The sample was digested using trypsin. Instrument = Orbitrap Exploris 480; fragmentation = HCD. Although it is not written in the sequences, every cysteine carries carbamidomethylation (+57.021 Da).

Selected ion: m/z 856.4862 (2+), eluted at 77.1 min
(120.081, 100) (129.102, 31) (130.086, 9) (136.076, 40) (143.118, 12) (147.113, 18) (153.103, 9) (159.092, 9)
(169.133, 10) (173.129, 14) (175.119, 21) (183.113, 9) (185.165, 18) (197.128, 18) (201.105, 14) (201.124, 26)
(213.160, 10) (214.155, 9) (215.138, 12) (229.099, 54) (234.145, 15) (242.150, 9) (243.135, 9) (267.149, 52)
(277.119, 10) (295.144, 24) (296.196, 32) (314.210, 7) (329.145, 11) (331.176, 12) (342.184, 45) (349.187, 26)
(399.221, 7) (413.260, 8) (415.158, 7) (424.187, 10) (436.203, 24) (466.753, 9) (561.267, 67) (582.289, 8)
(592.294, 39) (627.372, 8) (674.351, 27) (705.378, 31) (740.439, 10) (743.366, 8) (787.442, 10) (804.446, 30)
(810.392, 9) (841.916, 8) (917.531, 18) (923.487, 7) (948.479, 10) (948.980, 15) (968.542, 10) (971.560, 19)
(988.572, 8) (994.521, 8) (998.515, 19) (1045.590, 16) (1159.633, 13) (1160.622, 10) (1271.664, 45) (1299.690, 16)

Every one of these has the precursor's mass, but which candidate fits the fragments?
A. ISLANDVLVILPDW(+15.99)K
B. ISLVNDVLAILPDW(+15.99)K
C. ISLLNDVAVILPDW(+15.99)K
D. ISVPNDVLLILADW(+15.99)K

Candidate B. Match counts for b and y ions: 7 for A, 9 for B, 7 for C and 3 for D.

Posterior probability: 90%
What each peak is: 147.113 is y1, 349.187 is y2, 561.267 is y4, 674.351 is y5, 787.442 is y6, 971.560 is y8, 1299.690 is y11, 201.124 is b2, 314.210 is b3, 129.102 is y1-H2O, 130.086 is y1-NH3, 331.176 is y2-H2O, 183.113 is b2-H2O, 296.196 is b3-H2O, 173.129 is a2, 329.145 is VND internal, 159.092 is immonium W